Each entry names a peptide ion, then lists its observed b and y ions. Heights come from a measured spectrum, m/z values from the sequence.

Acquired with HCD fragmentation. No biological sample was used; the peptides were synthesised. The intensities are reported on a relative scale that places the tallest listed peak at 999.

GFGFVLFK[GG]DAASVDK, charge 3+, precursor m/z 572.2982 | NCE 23
'147.113': 10 y1
'205.097': 140 b2
'262.119': 50 b3
'262.140': 20 y2
'409.187': 40 b4
'448.240': 60 y4
'474.243': 110 y8++
'505.777': 20 b8++
'508.255': 50 b5
'519.277': 100 y5
'547.777': 170 y9++
'563.290': 20 b9++
'590.314': 50 y6
'598.809': 10 b10++
'604.320': 190 y10++
'621.340': 40 b6
'653.854': 230 y11++
'705.341': 120 y7
'727.388': 140 y12++
'755.899': 999 y13++
'768.408': 30 b7
'947.479': 40 y8
'1094.548': 30 y9
'1207.632': 20 y10

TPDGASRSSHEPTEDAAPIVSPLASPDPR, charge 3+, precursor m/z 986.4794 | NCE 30
'175.119': 50 y1
'199.108': 30 b2
'272.172': 999 y2
'314.135': 10 b3
'371.156': 10 b4
'484.251': 20 y4
'498.728': 20 b10++
'563.250': 80 b11++
'571.283': 30 y5
'611.776': 20 b12++
'624.851': 50 y12++
'642.321': 20 y6
'662.300': 40 b13++
'726.821': 70 b14++
'784.335': 300 b15++
'819.853': 380 b16++
'852.457': 200 y8
'855.372': 519 b17++
'859.390': 20 b9
'903.898': 60 b18++
'939.489': 200 y9
'960.440': 80 b19++
'981.494': 20 y19++
'996.449': 80 b10
'1009.974': 60 b20++
'1038.558': 140 y10
'1053.490': 50 b21++
'1125.492': 220 b11
'1151.642': 40 y11
'1237.593': 20 b25++
'1248.695': 500 y12
'1319.732': 60 y13
'1343.633': 40 b27++
'1390.769': 20 y14
'1505.796': 10 y15
'1567.662': 20 b15
'1638.699': 20 b16
'1709.736': 80 b17

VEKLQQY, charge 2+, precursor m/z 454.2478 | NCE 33
'182.081': 999 y1
'229.118': 390 b2
'299.682': 60 b5++
'310.140': 190 y2
'357.213': 80 b3
'363.711': 20 b6++
'438.198': 90 y3
'470.297': 260 b4
'551.282': 70 y4
'598.356': 210 b5
'679.377': 759 y5
'726.414': 60 b6
'808.420': 579 y6

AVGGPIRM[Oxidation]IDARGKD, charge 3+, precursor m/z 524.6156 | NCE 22
'134.045': 20 y1
'171.113': 150 b2
'228.134': 10 b3
'273.653': 60 y5++
'285.156': 10 b4
'546.299': 20 y5
'644.346': 70 y11++
'661.326': 10 y6
'672.856': 40 y12++
'701.367': 999 y13++
'719.901': 20 b14++
'750.901': 10 y14++
'1026.540': 20 b10